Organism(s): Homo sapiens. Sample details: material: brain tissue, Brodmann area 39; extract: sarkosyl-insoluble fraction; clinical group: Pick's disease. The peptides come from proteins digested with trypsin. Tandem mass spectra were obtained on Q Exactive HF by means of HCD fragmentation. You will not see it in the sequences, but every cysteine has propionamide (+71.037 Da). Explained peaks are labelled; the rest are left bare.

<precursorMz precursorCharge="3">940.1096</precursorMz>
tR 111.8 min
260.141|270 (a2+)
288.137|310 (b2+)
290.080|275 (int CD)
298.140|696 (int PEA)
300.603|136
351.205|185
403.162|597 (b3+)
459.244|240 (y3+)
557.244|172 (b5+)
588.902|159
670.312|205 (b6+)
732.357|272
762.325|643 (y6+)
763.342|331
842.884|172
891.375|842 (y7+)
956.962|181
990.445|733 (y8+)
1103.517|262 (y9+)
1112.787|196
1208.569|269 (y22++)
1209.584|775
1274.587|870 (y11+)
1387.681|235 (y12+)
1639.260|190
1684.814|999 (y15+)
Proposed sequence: ICDPGLTSFEPEALGNLVEGMDFHR (secure)
PTMs: only the fixed ones; Elemental formula: C123H188N32O40S2; Error: -1.1 ppm; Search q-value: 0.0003; Observed mass: 2817.307 Da; Order not fixed by the main ion series: I1-C2, P4-G5, T7-E10, P11-A13, G15-N16, G20-D22, F23-R25